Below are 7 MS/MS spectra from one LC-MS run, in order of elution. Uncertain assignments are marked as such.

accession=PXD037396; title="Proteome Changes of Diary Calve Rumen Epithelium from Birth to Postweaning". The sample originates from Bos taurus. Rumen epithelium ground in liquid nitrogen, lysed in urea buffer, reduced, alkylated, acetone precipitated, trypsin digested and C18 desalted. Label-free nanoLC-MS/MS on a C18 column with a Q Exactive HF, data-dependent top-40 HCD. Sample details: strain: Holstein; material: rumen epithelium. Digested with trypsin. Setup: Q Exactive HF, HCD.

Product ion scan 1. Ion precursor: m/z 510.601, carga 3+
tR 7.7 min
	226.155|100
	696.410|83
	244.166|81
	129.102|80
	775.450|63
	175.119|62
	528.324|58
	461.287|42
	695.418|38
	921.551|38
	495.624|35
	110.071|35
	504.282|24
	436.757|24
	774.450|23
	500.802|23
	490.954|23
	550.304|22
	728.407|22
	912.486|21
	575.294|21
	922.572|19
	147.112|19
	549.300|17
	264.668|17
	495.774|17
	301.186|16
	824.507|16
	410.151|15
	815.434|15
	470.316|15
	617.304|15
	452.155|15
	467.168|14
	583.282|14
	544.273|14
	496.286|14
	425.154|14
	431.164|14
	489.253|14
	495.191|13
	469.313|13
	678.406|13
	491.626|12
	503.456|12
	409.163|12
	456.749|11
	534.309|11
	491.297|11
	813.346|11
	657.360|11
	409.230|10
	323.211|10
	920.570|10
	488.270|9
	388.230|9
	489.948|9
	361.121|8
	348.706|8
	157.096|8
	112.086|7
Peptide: KIC(cam)SQPSAEPQKR selected as M+1
Chance of being right: 99%
Calculated monoisotopic mass: 1527.7828 Da
Intensity explained: 18%
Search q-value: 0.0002
Matched peaks: y1+ = 175.119; y4+ = 528.324; y6+ = 728.407; y8+ = 912.486; y4++ = 264.668; y7+ = 815.434; b5+ = 617.304; b4+ = 489.253; y8++ = 456.749; y5+ = 657.360; immonium R-NH3 = 112.086

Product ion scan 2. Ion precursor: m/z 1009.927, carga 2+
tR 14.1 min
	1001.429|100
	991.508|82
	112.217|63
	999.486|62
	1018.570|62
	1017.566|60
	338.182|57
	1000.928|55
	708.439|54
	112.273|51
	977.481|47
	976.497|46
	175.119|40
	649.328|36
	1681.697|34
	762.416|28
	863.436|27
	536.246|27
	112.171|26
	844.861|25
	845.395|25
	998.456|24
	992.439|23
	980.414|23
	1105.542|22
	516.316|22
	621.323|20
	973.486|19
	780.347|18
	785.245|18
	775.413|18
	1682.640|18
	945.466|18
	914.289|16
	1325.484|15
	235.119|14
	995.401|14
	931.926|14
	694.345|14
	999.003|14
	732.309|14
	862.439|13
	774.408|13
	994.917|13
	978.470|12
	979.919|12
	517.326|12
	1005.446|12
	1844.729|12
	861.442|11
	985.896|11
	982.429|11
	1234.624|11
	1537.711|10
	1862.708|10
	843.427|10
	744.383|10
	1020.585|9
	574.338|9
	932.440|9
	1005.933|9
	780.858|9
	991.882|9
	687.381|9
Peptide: SNEESSEEKGPEVQEYR with a sodium ion in place of a proton (+21.982 Da); the site is not settled
Chance of being right: 35%
Close rivals: something unlisted [65%]
Matched peaks: precursor-NH3++ = 1001.429; y2+ = 338.182; precursor-H2O++ = 1000.928; y8+ = 977.481; y1+ = 175.119; b15+ = 1681.697; y9+ = 1105.542; b7+ = 785.245; b8+ = 914.289; b12+ = 1325.484; y5+ = 694.345; b16+ = 1844.729; y10+ = 1234.624; y13+ = 1537.711

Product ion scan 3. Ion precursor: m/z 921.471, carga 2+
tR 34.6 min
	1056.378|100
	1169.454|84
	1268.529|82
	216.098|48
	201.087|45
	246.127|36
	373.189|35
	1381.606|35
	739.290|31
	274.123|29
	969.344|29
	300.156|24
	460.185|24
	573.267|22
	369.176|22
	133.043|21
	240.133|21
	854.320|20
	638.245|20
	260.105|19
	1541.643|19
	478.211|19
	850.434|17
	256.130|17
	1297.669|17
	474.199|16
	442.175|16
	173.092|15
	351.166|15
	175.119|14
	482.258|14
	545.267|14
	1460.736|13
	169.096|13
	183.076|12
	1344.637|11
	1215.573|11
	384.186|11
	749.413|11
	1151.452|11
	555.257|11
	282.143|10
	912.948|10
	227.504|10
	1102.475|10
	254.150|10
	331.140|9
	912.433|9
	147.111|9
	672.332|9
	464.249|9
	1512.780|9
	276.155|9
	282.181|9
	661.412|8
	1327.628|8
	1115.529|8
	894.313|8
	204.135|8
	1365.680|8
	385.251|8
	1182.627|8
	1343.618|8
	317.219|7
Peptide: AAPAAYDASDTHLQILGK
Chance of being right: 80%
Close rivals: something unlisted [20%]
Matched peaks: b3+ = 240.133; y16++ = 850.434; y12+ = 1297.669; b6+ = 545.267; y13+ = 1460.736; precursor-NH3++ = 912.948; y1+ = 147.111; y2+ = 204.135; y11+ = 1182.627; y3+ = 317.219

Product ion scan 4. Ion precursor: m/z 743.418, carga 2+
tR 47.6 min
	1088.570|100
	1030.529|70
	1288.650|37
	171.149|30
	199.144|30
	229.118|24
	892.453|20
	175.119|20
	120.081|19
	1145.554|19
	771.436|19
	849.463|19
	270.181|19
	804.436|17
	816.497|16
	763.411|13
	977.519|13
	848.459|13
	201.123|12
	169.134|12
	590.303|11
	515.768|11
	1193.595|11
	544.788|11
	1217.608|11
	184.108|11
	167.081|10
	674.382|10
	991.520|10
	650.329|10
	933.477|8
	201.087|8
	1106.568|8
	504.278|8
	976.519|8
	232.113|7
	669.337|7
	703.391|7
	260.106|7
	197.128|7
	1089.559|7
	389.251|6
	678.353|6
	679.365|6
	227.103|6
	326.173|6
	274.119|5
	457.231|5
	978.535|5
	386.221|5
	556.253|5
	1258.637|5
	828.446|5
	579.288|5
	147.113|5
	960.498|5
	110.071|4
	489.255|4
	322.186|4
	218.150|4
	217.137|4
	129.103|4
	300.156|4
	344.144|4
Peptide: LMSSHLPIQLFAK selected as M+1
Chance of being right: 60%
Close rivals: something unlisted [40%]
Matched peaks: immonium F = 120.081; y7+ = 816.497; y2-NH3+ = 201.123; b9++ = 504.278; b6+ = 669.337; b6-H2O++ = 326.173; b5+ = 556.253; y1+ = 147.113; immonium H = 110.071; y2+ = 218.150; a2+ = 217.137; y1-H2O+ = 129.103

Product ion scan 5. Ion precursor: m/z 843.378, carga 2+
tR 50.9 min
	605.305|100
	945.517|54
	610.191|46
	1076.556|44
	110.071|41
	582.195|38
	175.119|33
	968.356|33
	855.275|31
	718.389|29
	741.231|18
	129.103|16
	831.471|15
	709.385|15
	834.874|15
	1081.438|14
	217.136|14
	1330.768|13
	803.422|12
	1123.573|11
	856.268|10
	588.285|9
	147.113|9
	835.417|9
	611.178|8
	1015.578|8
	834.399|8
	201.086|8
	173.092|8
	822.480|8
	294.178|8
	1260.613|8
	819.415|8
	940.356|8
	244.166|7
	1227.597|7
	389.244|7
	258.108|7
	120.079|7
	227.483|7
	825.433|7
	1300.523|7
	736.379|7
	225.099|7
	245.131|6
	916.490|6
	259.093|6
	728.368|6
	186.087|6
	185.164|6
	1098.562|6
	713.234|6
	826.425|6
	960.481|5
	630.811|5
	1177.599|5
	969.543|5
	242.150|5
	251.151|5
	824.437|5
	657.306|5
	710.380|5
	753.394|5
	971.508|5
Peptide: C(pyrocam)VDDHMNLIPTMTR
Chance of being right: 35%
Close rivals: something unlisted [65%]
Matched peaks: y5+ = 605.305; y8+ = 945.517; b5+ = 610.191; y9+ = 1076.556; immonium H = 110.071; a5+ = 582.195; y1+ = 175.119; b8+ = 968.356; b7+ = 855.275; y6+ = 718.389; b6+ = 741.231; y7+ = 831.471; b9+ = 1081.438; y5-NH3+ = 588.285; a8+ = 940.356; a6+ = 713.234

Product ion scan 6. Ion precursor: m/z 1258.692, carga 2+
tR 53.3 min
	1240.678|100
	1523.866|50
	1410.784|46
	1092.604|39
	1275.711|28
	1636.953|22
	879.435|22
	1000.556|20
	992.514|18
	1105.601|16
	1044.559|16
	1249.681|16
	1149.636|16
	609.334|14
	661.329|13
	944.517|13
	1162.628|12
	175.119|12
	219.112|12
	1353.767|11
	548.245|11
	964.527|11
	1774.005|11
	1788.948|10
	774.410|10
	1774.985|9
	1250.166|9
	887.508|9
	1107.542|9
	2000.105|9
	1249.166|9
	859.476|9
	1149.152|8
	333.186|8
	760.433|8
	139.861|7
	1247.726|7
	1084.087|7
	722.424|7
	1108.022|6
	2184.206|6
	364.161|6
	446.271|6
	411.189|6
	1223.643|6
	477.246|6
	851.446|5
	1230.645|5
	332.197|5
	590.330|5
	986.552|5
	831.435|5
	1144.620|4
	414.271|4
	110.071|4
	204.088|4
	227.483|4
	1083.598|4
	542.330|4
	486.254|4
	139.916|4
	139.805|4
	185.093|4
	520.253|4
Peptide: FALPSPEHILGLPVGQHIYLSAR selected as M+1
Chance of being right: 99%
Calculated monoisotopic mass: 2514.3747 Da
Intensity explained: 80%
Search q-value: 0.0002
Matched peaks: y11+ = 1240.678; y14+ = 1523.866; y13+ = 1410.784; y20++ = 1092.604; b12+ = 1275.711; y15+ = 1636.953; b8+ = 879.435; y18++ = 1000.556; b9+ = 992.514; b10+ = 1105.601; y9+ = 1044.559; precursor-NH3++ = 1249.681; y5+ = 609.334; internal PSPEHI = 661.329; b11+ = 1162.628; y1+ = 175.119; b2+ = 219.112; y12+ = 1353.767; internal PSPEH = 548.245; a9+ = 964.527; y16+ = 1774.005; y16++ = 887.508; y18+ = 2000.105; y7+ = 859.476; y21++ = 1149.152; y3+ = 333.186; y20-NH3++ = 1084.087; y6+ = 722.424; y20+ = 2184.206; internal PEH = 364.161; y4+ = 446.271; internal PSPE = 411.189; y11-NH3+ = 1223.643; internal PEHI = 477.246; a8+ = 851.446; b3+ = 332.197; internal PEHIL = 590.330; b11-H2O+ = 1144.620; immonium H = 110.071; b20-NH3++ = 1083.598; internal PS = 185.093

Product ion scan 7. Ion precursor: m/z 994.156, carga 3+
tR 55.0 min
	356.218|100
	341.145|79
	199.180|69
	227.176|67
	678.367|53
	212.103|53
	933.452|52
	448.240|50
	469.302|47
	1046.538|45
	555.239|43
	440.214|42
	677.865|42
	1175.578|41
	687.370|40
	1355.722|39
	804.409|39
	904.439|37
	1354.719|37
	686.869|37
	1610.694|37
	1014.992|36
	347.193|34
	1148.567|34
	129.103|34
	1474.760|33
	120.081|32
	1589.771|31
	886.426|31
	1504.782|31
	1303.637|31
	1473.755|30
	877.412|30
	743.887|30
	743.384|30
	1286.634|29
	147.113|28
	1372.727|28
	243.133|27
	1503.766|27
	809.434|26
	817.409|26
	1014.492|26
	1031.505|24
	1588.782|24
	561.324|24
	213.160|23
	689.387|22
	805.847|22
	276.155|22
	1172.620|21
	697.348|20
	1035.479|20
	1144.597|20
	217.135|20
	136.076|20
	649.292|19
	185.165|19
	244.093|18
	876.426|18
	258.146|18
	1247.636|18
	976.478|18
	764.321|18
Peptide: LADSSPFALELLIPDDC(cam)FVLDN(deam)GLC(cam)GK
Chance of being right: 80%
Close rivals: something unlisted [20%]
Matched peaks: y14+ = 1610.694; y1-H2O+ = 129.103; immonium F = 120.081; y8+ = 877.412; y1+ = 147.113; b10+ = 1031.505; y14++ = 805.847; b11+ = 1144.597; y6+ = 649.292; y9+ = 976.478; y7+ = 764.321